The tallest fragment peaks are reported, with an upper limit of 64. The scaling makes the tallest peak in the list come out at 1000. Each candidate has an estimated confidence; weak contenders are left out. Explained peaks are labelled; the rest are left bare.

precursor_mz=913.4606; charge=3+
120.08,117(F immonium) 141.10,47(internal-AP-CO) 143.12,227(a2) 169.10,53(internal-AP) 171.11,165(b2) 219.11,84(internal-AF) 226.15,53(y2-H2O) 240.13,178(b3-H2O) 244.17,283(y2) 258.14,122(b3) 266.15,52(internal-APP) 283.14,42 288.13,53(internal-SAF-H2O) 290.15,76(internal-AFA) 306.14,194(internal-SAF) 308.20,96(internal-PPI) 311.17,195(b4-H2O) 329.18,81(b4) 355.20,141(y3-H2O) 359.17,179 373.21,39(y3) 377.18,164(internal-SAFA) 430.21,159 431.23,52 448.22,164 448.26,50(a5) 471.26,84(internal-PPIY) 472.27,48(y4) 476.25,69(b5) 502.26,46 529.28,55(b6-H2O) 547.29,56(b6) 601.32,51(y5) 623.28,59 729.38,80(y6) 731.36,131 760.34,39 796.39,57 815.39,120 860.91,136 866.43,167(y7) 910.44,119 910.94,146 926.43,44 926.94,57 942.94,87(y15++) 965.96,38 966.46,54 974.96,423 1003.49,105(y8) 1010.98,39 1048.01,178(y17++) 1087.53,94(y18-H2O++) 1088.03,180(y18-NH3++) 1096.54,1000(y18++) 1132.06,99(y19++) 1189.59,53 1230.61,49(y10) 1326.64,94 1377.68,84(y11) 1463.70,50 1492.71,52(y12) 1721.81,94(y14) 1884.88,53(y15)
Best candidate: AVSAFAPPIYTQDFNLHHQEVEPK, probability 99%
Mods: none; Formula: C126H184N32O37; Calculated monoisotopic mass: 2737.3500 Da; Bond coverage: 18 of 23; Residues whose order the peaks leave open: A1-V2, P8-I9, T11-Q12, N15-L16, P23-K24

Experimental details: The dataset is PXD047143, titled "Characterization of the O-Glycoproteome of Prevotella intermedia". Organism: Prevotella intermedia ATCC 25611 = DSM 20706. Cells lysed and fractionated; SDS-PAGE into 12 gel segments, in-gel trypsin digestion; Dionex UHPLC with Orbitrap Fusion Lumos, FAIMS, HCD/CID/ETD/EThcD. Recorded for this sample: strain: ATCC 25611. Proteolytic enzyme: trypsin. The measurements were made on Orbitrap Fusion Lumos.